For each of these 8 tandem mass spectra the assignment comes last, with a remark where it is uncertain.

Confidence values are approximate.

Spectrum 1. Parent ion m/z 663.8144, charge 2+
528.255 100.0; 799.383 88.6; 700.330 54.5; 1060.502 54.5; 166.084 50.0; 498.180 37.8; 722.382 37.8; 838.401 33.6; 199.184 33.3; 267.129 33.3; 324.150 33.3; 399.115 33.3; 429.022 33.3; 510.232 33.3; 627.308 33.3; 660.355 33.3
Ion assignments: 166.084 = y1 | 267.129 = y2 | 324.150 = y3 | 399.115 = b4-H2O | 498.180 = b5-H2O | 510.232 = y5-H2O | 528.255 = y5 | 627.308 = y6 | 722.382 = y7-H2O | 799.383 = b8 | 838.401 = b9-H2O | 1060.502 = b11
Suggested sequence: EGDDVALVGFGTF
Reliability: 90%
Other possibilities: none
Formula: C60H87N13O21

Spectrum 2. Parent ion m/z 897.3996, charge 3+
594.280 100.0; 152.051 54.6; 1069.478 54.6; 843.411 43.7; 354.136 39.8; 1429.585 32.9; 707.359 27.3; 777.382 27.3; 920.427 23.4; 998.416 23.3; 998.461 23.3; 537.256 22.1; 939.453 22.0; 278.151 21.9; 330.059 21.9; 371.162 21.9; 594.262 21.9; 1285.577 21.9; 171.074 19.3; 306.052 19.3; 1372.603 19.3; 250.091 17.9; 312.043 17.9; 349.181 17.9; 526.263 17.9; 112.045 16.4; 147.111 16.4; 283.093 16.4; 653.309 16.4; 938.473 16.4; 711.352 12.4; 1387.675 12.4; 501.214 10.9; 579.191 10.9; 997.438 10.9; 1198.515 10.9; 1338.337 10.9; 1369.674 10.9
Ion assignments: 147.111 = y1 | 278.151 = y2 | 537.256 = y5 | 594.280 = y6 | 707.359 = y7 | 998.416 = y9 | 1069.478 = y10 | 1198.515 = y11 | 1429.585 = y14
Suggested sequence: PKNGQAVGT[Phospho]NTIGSSEAC[Carbamidomethyl]MLGGMAMK
Reliability: 40%
Other possibilities: PKNGQAVGTNT[Phospho]IGSSEAC[Carbamidomethyl]MLGGMAMK (confidence 30%); PKNGQAVGTNTIGS[Phospho]SEAC[Carbamidomethyl]MLGGMAMK (confidence 10%); PKNGQAVGTNTIGSS[Phospho]EAC[Carbamidomethyl]MLGGMAMK (confidence 5%)

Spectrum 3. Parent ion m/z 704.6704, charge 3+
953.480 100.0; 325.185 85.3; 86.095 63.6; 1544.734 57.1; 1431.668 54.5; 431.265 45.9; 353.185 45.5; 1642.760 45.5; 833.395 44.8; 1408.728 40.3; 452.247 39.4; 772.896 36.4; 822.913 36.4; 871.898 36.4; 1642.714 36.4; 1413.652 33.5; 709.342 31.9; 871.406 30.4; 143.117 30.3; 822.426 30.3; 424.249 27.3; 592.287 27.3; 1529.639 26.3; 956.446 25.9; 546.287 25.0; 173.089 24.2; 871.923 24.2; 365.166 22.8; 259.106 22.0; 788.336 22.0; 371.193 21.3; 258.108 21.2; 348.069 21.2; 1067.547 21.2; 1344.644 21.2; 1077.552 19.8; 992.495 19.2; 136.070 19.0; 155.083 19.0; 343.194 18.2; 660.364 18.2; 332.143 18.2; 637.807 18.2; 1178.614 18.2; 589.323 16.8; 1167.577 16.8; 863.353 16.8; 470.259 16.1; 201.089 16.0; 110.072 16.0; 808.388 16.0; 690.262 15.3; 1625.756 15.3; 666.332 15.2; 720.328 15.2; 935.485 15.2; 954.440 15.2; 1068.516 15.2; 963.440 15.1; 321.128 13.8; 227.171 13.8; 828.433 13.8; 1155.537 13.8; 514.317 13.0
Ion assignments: 86.095 = imm L/I | 110.072 = imm H | 173.089 = a2 | 201.089 = b2 | 258.108 = b3 | 343.194 = a4 | 353.185 = b4-H2O | 371.193 = b4 | 431.265 = y4 | 452.247 = b5-H2O | 470.259 = b5 | 546.287 = y5 | 709.342 = y6 | 822.426 = y15-H3PO4²⁺ | 871.406 = y15²⁺ | 953.480 = y8 | 956.446 = y17²⁺ | 1344.644 = y12-H3PO4 | 1431.668 = y13-H3PO4 | 1529.639 = y13 | 1544.734 = y14-H3PO4 | 1642.714 = y14
Suggested sequence: EAGIVISAS[Phospho]HNPFYDNGIK
Reliability: 90%
Other possibilities: EAGIVIS[Phospho]ASHNPFYDNGIK (confidence 5%)
Formula: C91H139N24O32P

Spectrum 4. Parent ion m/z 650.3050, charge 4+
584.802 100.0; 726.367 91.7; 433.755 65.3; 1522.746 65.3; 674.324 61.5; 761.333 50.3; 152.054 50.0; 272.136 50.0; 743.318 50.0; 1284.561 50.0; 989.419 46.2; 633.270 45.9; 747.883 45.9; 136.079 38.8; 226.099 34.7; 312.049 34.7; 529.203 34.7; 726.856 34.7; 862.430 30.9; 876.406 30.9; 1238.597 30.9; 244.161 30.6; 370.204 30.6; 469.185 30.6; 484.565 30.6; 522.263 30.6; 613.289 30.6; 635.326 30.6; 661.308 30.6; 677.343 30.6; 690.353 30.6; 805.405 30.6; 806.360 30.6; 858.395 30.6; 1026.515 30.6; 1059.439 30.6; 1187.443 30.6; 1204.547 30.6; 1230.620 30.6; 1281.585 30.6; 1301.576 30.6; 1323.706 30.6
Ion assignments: nothing assigned
Suggested sequence: unidentified

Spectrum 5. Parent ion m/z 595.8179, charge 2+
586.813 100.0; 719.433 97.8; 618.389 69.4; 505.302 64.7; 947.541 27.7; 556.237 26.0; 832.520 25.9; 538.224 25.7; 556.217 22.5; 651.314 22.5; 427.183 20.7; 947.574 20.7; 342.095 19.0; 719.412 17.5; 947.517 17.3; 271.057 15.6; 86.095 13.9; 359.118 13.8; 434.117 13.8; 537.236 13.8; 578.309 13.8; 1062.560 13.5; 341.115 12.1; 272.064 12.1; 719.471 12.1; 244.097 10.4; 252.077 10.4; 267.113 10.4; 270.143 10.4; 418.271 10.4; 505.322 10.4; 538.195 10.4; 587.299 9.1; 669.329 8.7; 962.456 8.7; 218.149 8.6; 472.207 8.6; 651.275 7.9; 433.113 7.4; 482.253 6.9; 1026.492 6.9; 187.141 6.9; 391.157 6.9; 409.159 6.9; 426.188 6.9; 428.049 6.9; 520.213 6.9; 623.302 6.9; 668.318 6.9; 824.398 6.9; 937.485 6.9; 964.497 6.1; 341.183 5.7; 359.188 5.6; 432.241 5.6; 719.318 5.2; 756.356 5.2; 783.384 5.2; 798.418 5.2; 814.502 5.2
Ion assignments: 86.095 = imm L/I | 218.149 = y2 | 244.097 = b2 | 341.115 = b3-H2O | 342.095 = b3-NH3 | 359.118 = b3 | 418.271 = y4 | 472.207 = b4 | 505.302 = y5 | 556.217 = b5-NH3 | 586.813 = p-H2O²⁺ | 587.299 = p-NH3²⁺ | 618.389 = y6 | 668.318 = b6-H2O | 719.433 = y7 | 756.356 = b7-NH3 | 814.502 = y8-H2O | 832.520 = y8 | 947.541 = y9 | 1026.492 = b10-H2O | 1062.560 = y10
Suggested sequence: QDDLTISSLAK
Reliability: 99%
Other possibilities: none
Formula: C50H87N13O20

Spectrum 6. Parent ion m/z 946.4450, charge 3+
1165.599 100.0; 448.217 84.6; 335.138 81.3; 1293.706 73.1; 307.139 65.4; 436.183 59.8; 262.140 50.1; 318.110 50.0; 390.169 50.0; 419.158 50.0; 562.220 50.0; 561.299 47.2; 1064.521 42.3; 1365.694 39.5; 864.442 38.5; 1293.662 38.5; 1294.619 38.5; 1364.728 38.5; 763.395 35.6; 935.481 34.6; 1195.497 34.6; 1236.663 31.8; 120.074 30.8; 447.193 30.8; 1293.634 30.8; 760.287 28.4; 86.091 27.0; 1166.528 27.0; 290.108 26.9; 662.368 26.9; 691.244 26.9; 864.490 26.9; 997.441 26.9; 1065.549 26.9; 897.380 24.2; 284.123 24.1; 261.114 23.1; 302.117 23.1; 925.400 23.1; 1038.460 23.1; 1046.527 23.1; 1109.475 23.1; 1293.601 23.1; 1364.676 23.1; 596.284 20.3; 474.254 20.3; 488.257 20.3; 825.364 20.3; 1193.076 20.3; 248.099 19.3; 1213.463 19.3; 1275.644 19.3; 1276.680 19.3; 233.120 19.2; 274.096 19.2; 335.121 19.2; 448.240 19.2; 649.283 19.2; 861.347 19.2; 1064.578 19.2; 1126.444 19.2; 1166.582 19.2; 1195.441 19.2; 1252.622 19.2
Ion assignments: 262.140 = y2 | 307.139 = a2 | 318.110 = b2-NH3 | 335.138 = b2 | 419.158 = b3-NH3 | 436.183 = b3 | 448.217 = y3 | 561.299 = y4 | 763.395 = y6 | 864.442 = y7 | 935.481 = y8 | 1046.527 = y9-H2O | 1064.521 = y9 | 1126.444 = b9 | 1195.441 = b10-H2O | 1213.463 = b10 | 1275.644 = y12-H2O | 1293.634 = y12 | 1364.676 = y13
Suggested sequence: [Carbamidomethyl]-NYTPYEGDESFLAGATEATTTLWDK
Reliability: 65%
Other possibilities: none

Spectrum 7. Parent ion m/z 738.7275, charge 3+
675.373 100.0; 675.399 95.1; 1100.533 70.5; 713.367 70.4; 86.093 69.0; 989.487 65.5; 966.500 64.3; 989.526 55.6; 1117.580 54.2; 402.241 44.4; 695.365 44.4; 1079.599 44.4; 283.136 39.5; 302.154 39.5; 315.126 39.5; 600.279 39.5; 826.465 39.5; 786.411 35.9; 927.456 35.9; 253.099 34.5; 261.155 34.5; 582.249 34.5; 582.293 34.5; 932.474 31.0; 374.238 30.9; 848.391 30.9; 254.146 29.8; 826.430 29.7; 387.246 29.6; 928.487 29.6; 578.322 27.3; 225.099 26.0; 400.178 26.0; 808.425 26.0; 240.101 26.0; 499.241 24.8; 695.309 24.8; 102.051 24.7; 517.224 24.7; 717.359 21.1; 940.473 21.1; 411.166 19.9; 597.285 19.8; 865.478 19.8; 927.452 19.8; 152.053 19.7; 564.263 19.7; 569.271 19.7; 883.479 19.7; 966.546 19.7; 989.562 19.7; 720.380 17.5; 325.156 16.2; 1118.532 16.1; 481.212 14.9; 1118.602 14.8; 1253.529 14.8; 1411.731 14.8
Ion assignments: 225.099 = a2 | 261.155 = y2 | 315.126 = int. QGE | 374.238 = y3 | 481.212 = b4-H2O | 578.322 = y5 | 600.279 = b5 | 675.373 = y6 | 713.367 = b6 | 786.411 = y7-NH3 | 808.425 = b7-H2O | 826.430 = b7 | 883.479 = b8 | 932.474 = y8 | 966.500 = b9-H2O | 989.487 = y9 | 1079.599 = b10-H2O | 1100.533 = y10-NH3 | 1117.580 = y10 | 1411.731 = b13
Suggested sequence: N[Deamidated]HFVTILGTIQGEQPGFINK
Reliability: 95%
Other possibilities: none
Formula: C101H156N26O30

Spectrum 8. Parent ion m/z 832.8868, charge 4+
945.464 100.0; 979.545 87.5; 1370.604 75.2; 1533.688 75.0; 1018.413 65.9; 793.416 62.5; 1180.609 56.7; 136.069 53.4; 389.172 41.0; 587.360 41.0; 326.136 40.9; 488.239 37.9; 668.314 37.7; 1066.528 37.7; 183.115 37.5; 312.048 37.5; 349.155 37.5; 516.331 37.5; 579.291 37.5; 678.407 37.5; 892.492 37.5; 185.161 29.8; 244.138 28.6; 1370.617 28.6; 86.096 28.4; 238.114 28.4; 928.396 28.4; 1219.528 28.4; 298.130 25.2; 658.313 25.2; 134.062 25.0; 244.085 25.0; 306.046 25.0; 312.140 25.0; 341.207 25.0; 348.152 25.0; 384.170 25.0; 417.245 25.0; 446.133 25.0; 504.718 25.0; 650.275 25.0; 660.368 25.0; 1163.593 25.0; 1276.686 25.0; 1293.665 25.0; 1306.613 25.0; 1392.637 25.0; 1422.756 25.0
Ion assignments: 86.096 = imm L/I | 384.170 = b3 | 504.718 = b8²⁺ | 650.275 = b10²⁺ | 660.368 = y5-H2O | 793.416 = y6 | 892.492 = y7 | 1018.413 = b16²⁺ | 1066.528 = y9 | 1293.665 = y11 | 1370.604 = b11 | 1533.688 = b12
Suggested sequence: HM[Oxidation]VFHPNEQYAYC[Carbamidomethyl]VNELNSSVDVW[Trp->Kynurenin]ELK
Reliability: 35%
Other possibilities: none

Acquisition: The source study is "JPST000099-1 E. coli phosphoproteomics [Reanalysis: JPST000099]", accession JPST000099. Sample species: Escherichia coli. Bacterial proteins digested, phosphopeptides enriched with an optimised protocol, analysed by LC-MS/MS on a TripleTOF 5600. Enzyme used for proteolysis: trypsin. The mass spectrometer was TripleTOF 5600.